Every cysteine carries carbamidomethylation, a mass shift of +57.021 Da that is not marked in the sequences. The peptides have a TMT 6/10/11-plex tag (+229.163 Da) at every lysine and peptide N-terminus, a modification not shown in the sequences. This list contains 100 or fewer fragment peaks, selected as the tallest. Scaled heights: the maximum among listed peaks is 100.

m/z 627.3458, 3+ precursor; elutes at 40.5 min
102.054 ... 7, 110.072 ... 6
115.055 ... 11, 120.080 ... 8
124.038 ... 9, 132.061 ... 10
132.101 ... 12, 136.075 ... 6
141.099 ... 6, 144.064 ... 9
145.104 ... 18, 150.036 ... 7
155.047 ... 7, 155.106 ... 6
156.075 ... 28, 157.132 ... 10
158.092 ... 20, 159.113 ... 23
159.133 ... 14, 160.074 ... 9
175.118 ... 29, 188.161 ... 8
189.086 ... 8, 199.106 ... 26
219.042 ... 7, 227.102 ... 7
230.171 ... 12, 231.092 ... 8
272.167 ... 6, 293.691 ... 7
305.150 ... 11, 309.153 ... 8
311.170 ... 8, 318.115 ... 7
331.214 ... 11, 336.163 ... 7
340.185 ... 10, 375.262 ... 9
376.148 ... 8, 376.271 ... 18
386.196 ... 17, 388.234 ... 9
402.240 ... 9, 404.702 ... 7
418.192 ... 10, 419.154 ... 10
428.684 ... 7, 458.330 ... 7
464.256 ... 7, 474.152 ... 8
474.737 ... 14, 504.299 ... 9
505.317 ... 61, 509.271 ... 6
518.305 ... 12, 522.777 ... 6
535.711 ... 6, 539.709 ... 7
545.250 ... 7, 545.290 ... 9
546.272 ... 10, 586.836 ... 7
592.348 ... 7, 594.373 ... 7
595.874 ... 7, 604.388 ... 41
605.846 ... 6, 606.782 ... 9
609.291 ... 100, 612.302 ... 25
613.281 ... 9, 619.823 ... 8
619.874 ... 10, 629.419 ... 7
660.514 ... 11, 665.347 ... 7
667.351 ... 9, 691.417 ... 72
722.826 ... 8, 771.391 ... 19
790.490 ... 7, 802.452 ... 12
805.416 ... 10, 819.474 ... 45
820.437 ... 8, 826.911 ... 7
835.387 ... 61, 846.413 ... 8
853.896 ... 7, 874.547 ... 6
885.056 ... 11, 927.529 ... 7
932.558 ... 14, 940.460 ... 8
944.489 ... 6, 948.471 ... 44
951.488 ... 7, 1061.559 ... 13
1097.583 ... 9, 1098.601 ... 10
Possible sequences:
1. TMM(ox)PELLQSVEK - favoured
2. TM(ox)MPELLQSVEK - outside chance
Localization is not certain.
Measured neutral mass: 1879.016 Da
Ions assigned (best match):
609.29 → b3
691.42 → y4
505.32 → y2
835.39 → b5
819.47 → y5
948.47 → b6
604.39 → y3
771.39 → b5-CH4SO
376.27 → y1
932.56 → y6
1061.56 → b7
230.17 → intact tag
802.45 → y5-NH3
331.21 → b1
340.19 → internal PEL
545.29 → b3-CH4SO
102.05 → imm. E
293.69 → y3-H2O++

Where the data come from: Recorded for this sample: organism: Haematococcus pluvialis; material: extracellular vesicles from culture medium; treatment: high light (350 µmol/m2/s) and sodium acetate (45 mM) stress; extract: exosome protein extraction kit, tryptic peptides; method: TMT labelling, HPLC fractionation, LC-MS/MS. The protease used was trypsin.